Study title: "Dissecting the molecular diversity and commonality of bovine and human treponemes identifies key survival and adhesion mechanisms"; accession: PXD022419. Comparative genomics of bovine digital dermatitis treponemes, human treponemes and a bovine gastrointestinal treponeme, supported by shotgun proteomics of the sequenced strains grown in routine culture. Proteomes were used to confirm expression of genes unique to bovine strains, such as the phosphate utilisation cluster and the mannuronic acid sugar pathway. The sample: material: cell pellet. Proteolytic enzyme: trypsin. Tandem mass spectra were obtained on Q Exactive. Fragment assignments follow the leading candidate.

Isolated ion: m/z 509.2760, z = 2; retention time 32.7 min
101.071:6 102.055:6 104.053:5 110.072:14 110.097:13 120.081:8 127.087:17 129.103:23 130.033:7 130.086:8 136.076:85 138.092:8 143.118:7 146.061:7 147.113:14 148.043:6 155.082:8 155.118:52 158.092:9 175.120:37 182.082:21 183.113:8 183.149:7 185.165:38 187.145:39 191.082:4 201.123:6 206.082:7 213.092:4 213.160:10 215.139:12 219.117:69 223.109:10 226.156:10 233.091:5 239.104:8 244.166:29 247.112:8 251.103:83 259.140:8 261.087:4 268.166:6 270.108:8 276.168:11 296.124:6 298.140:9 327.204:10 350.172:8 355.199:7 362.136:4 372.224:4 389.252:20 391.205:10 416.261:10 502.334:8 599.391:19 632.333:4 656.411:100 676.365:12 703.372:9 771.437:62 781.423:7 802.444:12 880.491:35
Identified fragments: 175.120 (y1), 276.168 (y2), 389.252 (y3), 502.334 (y4), 599.391 (y5), 656.411 (y6), 771.437 (y7), 247.112 (b2), 362.136 (b3), 158.092 (y1-NH3), 259.140 (y2-NH3), 372.224 (y3-NH3), 183.113 (b2-CH4SO), 298.140 (b3-CH4SO), 219.117 (a2), 268.166 (internal GPI), 270.108 (internal DGP), 104.053 (Imm-M)
Candidate peptides: {"M[Oxidation]VDGPIITR": 0.99}
Mods: oxidation on M1; Molecular formula: C43H76N12O14S; Calculated mass: 1016.5325 Da; Matched intensity: 36%; Backbone bonds with an ion: 7 of 8; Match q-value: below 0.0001; Precursor neutral mass: 1016.537 Da